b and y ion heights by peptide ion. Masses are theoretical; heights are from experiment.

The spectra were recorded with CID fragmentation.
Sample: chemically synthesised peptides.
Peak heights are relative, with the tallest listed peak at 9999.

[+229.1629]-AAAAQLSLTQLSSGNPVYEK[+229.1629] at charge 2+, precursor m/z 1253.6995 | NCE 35
372.244: 1000 <b2>
376.276: 1400 <y1>
443.282: 1400 <b3>
505.318: 1800 <y2>
514.319: 2199 <b4>
642.377: 5497 <b5>
668.382: 4599 <y3>
755.461: 6201 <b6>
767.450: 300 <y4>
842.493: 4299 <b7>
864.503: 9999 <y5>
955.577: 3100 <b8>
978.546: 2300 <y6>
1032.562: 100 <y17^2+>
1035.567: 3100 <y7>
1056.625: 5000 <b9>
1103.599: 200 <y19^2+>
1122.599: 5600 <y8>
1184.684: 3701 <b10>
1209.631: 9599 <y9>
1297.768: 6000 <b11>
1322.715: 5097 <y10>
1384.800: 2700 <b12>
1450.774: 3300 <y11>
1471.832: 1100 <b13>
1528.853: 1200 <b14>
1551.822: 7597 <y12>
1642.896: 6298 <b15>
1664.906: 2800 <y13>
1751.938: 6401 <y14>
1839.017: 2600 <b17>
1865.022: 1800 <y15>
1993.080: 900 <y16>

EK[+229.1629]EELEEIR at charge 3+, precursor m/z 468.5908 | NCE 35
175.119: 2029 <y1>
244.158: 580 <b2^2+>
273.648: 290 <y4^2+>
288.203: 2174 <y2>
308.679: 580 <b3^2+>
330.190: 2610 <y5^2+>
373.200: 2029 <b4^2+>
394.711: 580 <y6^2+>
417.246: 4348 <y3>
429.742: 2463 <b5^2+>
459.232: 2754 <y7^2+>
487.308: 2463 <b2>
494.263: 1305 <b6^2+>
546.288: 9999 <y4>
558.785: 1305 <b7^2+>
615.327: 2319 <b8^2+>
616.350: 2463 <b3>
637.861: 435 <y8^2+>
659.372: 5219 <y5>
745.393: 870 <b4>
788.415: 724 <y6>

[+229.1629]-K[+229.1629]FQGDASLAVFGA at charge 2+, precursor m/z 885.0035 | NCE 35
294.145: 200 <y3>
553.324: 400 <b6^2+>
577.334: 200 <y6>
587.428: 500 <b1>
596.840: 1100 <b7^2+>
653.382: 1500 <b8^2+>
664.366: 200 <y7>
688.901: 9999 <b9^2+>
734.497: 600 <b2>
735.404: 600 <y8>
738.435: 7699 <b10^2+>
811.969: 3701 <b11^2+>
840.480: 9101 <b12^2+>
850.430: 700 <y9>
862.555: 1600 <b3>
919.577: 100 <b4>
1034.604: 800 <b5>
1035.510: 200 <y11>
1105.641: 200 <b6>
1182.579: 100 <y12>
1192.673: 400 <b7>
1305.757: 300 <b8>
1376.794: 400 <b9>
1475.862: 300 <b10>

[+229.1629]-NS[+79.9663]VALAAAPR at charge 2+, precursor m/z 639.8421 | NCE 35
272.172: 1300 <y2>
343.209: 2700 <y3>
344.213: 1500 <b1>
384.740: 300 <y8^2+>
414.246: 2900 <y4>
485.283: 3300 <y5>
511.211: 2300 <b2>
598.367: 2600 <y6>
610.280: 600 <b3>
669.404: 5497 <y7>
681.317: 1700 <b4>
768.473: 9999 <y8>
794.401: 2500 <b5>
865.438: 1600 <b6>
935.471: 1200 <y9>
936.475: 3000 <b7>
1007.512: 2199 <b8>
1104.565: 200 <b9>

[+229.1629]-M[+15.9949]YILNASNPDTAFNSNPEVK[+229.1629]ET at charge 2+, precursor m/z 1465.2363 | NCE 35
606.366: 1379 <y3>
653.353: 1034 <b3>
705.434: 1379 <y4>
766.437: 690 <b4>
880.480: 1034 <b5>
931.530: 4482 <y6>
951.517: 1723 <b6>
1038.549: 1034 <b7>
1045.573: 1379 <y7>
1132.605: 1723 <y8>
1152.592: 5864 <b8>
1246.648: 2413 <y9>
1249.645: 345 <b9>
1341.186: 1379 <b20^2+>
1364.672: 4826 <b10>
1393.716: 2759 <y10>
1405.707: 3794 <b21^2+>
1536.757: 1379 <b12>
1565.801: 7929 <y12>
1680.828: 690 <y13>
1683.825: 1379 <b13>
1777.881: 9999 <y14>
1797.868: 1034 <b14>
1884.900: 690 <b15>
1891.923: 2413 <y15>
1978.956: 3103 <y16>
1998.943: 2759 <b16>

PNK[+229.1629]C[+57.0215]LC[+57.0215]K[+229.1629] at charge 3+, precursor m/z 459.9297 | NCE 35
212.103: 900 <b2>
268.657: 200 <y2^2+>
285.184: 2600 <b3^2+>
325.199: 200 <y3^2+>
365.199: 2900 <b4^2+>
376.276: 3401 <y1>
405.214: 600 <y4^2+>
421.741: 3200 <b5^2+>
501.757: 700 <b6^2+>
536.306: 9999 <y2>
569.361: 1600 <b3>
583.843: 5097 <y5^2+>
640.865: 2800 <y6^2+>
649.390: 1999 <y3>
729.392: 100 <b4>
809.421: 600 <y4>

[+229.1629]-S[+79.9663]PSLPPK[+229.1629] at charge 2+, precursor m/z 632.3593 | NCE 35
376.276: 2400 <y1>
397.169: 5297 <b1>
473.328: 600 <y2>
570.381: 9999 <y3>
581.253: 200 <b3>
683.465: 1400 <y4>
694.337: 1600 <b4>
770.497: 100 <y5>
791.390: 100 <b5>
867.550: 9101 <y6>

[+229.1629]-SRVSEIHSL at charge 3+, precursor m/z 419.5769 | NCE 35
132.102: 200 <y1>
219.134: 1600 <y2>
237.155: 200 <b2^2+>
343.179: 300 <y6^2+>
356.193: 600 <y3>
392.714: 300 <y7^2+>
394.727: 1999 <b5^2+>
451.269: 2099 <b6^2+>
469.277: 300 <y4>
519.798: 9999 <b7^2+>
563.314: 1300 <b8^2+>
572.372: 2800 <b3>
901.530: 100 <b6>